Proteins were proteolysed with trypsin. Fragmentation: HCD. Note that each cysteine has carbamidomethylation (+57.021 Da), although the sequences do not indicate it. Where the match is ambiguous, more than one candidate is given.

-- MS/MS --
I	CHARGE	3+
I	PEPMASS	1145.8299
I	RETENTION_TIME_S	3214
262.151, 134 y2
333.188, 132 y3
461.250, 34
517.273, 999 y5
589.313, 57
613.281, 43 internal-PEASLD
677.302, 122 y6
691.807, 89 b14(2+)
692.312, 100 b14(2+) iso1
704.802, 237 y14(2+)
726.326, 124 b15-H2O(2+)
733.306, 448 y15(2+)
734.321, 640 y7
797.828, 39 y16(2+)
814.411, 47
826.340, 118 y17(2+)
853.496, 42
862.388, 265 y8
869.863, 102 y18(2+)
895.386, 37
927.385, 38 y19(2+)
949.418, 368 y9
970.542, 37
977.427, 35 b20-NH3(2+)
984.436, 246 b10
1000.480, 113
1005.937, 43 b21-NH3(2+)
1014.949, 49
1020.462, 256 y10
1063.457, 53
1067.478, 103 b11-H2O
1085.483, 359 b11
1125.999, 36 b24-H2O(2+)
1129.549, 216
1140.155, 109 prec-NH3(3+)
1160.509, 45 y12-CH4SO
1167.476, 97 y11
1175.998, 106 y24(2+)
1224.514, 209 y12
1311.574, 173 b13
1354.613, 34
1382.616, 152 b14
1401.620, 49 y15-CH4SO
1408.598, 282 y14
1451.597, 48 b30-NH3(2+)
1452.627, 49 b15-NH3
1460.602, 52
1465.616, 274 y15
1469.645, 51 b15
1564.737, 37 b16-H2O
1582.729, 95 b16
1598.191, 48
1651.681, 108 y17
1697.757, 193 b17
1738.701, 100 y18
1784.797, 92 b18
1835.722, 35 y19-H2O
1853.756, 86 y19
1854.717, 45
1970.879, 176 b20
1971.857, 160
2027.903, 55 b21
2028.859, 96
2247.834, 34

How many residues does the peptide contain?
35 amino acid residues.

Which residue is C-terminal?
The residue is arginine (R).

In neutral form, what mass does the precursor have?
Using (m/z − 1.00728) × 3, the mass is 3434.468 Da.

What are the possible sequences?
LQGTSSHSADTPEASLDSGEGPSGM[Oxidation]ASQGCPSASR
P(correct): 99%

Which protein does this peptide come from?
Death domain-associated protein 6 (DAXX, Q9UER7), residues 398 to 432.